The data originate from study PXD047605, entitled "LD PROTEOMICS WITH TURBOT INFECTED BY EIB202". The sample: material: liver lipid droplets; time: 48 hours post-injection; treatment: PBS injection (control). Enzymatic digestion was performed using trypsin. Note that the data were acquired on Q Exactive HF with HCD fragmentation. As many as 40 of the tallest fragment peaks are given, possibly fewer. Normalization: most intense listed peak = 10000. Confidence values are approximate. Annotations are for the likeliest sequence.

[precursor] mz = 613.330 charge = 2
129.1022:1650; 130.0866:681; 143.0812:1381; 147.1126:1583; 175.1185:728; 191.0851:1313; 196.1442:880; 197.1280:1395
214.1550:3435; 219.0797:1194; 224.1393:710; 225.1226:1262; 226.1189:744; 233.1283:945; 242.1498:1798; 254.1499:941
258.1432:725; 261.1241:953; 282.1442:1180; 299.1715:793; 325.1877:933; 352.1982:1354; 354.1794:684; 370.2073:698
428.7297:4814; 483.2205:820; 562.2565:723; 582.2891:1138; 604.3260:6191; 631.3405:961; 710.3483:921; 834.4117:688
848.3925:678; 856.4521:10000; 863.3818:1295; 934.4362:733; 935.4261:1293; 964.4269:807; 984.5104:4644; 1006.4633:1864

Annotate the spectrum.
147.11 -> y1 +K | 631.34 -> y5 | 856.45 -> y7 +PQ | 428.73 -> y7^2+ | 984.51 -> y9 +GA | 242.15 -> b2 +QL | 299.17 -> b3 +G | 370.21 -> b4 +A | 129.10 -> y1-H2O | 130.09 -> y1-NH3 | 258.14 -> y2-NH3 | 224.14 -> b2-H2O | 225.12 -> b2-NH3 | 282.14 -> b3-NH3 | 352.20 -> b4-H2O | 834.41 -> b8-H2O | 214.16 -> a2 | 604.33 -> precursor-H2O^2+ | 226.12 -> internal PQ | 354.18 -> internal PQQ | 483.22 -> internal PQQE | 582.29 -> internal PQQEV | 710.35 -> internal PQQEVQ

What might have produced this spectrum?
QLGAPQQEVQK
Estimated probability: 99%

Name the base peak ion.
The peak at m/z 856.4521 belongs to y7, i.e. the last 7 residues (PQQEVQK), charge 1+.